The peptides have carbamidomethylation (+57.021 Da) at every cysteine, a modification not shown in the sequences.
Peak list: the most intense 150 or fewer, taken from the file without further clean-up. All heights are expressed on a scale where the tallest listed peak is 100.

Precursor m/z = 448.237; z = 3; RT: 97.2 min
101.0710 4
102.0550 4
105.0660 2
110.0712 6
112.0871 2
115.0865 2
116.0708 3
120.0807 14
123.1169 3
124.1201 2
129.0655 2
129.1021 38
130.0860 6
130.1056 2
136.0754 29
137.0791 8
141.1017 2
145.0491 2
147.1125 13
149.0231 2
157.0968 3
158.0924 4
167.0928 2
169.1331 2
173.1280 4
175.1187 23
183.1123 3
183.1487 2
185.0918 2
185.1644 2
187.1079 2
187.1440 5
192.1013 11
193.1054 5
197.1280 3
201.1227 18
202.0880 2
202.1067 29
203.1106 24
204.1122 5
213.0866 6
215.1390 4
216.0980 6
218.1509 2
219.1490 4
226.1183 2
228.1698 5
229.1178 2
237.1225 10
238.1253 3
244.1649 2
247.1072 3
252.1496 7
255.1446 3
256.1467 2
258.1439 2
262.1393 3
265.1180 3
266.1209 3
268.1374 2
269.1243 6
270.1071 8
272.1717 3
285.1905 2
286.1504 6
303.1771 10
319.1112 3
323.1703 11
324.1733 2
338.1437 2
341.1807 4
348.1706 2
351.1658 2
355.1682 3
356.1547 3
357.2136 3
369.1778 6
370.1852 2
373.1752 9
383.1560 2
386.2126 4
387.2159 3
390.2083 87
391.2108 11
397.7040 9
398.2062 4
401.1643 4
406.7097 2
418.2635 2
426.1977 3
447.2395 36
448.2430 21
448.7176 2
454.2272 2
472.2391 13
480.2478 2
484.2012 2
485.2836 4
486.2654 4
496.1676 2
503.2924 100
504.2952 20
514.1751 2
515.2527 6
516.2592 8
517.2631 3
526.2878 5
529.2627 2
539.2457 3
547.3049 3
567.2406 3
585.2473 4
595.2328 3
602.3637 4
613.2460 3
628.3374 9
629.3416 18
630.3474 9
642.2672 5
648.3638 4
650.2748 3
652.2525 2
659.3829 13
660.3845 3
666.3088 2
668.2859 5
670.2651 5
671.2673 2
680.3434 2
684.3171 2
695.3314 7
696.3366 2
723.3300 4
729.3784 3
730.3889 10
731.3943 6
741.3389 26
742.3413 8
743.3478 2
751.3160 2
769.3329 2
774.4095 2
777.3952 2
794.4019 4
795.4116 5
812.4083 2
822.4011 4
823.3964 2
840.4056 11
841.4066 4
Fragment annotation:
175.1187 y1
303.1771 y2
390.2083 y3
503.2924 y4
252.1496 y4²⁺
602.3637 y5
659.3829 y6
774.4095 y7
228.1698 b2
357.2136 b3
472.2391 b4
684.3171 b6
741.3389 b7
840.4056 b8
158.0924 y1-NH3
286.1504 y2-NH3
485.2836 y4-H2O
486.2654 y4-NH3
454.2272 b4-H2O
666.3088 b6-H2O
723.3300 b7-H2O
822.4011 b8-H2O
812.4083 a8
129.1021 GV-CO internal
157.0968 GV internal
173.1280 IS-CO internal
183.1123 IS-H2O internal
185.0918 DP-CO internal
201.1227 IS internal
213.0866 DP internal
216.0980 SQ internal
258.1439 KE internal
270.1071 PDG internal
369.1778 PDGV internal
101.0710 imm(Q)
102.0550 imm(E)
112.0871 imm(R-NH3)
130.1056 GV-CO internal+i
391.2108 y3+i
504.2952 y4+i
660.3845 y6+i
742.3413 b7+i
743.3478 b7+2i
841.4066 b8+i
Top hit: VKEDPDGVISQR
Confidence: fairly high, 95%
Could also be: KVEDPDGVISQR (very low, 5%)
The peaks leave doubt about the order of one residue pair.
Modifications: none
Molecular formula: C56H95N17O21
Calculated mass: 1341.6888 Da
Share of listed intensity explained: 48%
Bonds covered: 10 of 11
Organism: Danio rerio
Measured neutral mass: 1341.689 Da
Order not shown by the fragments: V1-K2

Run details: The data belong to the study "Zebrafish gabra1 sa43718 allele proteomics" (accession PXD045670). Derived from Danio rerio. Experimental condition: material: whole brain homogenate. Proteins were cut into peptides with trypsin. Instrument | Q Exactive.